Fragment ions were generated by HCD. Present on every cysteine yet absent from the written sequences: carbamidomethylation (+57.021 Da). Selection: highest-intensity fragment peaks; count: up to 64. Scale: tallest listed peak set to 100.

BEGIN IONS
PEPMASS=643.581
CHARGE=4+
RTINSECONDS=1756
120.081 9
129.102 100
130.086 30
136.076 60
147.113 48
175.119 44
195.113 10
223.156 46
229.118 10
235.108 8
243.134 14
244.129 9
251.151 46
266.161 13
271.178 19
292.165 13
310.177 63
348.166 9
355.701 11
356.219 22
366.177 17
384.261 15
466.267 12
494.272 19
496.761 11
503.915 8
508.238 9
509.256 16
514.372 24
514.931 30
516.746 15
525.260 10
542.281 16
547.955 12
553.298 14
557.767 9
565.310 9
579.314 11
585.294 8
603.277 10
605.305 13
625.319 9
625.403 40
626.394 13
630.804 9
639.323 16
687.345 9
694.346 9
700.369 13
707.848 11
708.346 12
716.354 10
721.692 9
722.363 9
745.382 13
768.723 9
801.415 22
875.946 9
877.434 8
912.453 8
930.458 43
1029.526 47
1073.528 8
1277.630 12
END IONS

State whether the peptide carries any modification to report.
No, none.

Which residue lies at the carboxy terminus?
The residue is lysine (K).

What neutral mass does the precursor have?
Taking the proton mass 1.00728 off the m/z and then multiplying by 4 gives 2570.295 Da.

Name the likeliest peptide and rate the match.
HLDKAQQNNVEHKVETFSGVYK [99%]

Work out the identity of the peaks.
[(147.113, "y1+"), (310.177, "y2+"), (466.267, "y4+"), (553.298, "y5+"), (700.369, "y6+"), (801.415, "y7+"), (930.458, "y8+"), (1029.526, "y9+"), (579.314, "y10++"), (875.946, "y15++"), (251.151, "b2+"), (366.177, "b3+"), (494.272, "b4+"), (565.310, "b5+"), (525.260, "b9++"), (1277.630, "b11+"), (707.848, "b12++"), (514.931, "b13+++"), (547.955, "b14+++"), (721.692, "b19+++"), (129.102, "y1-H2O+"), (130.086, "y1-NH3+"), (292.165, "y2-H2O+"), (912.453, "y8-H2O+"), (348.166, "b3-H2O+"), (516.746, "b9-NH3++"), (630.804, "b11-NH3++"), (877.434, "b15-NH3++"), (1073.528, "b19-NH3++"), (223.156, "a2+"), (229.118, "int(LD)"), (235.108, "int(FS)"), (244.129, "int(DK)"), (266.161, "int(HK)"), (120.081, "imm. F"), (136.076, "imm. Y"), (708.346, "b12++ 13C")]

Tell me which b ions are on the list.
b2, b3, b4, b5, b9, b11, b12, b13, b14 and b19.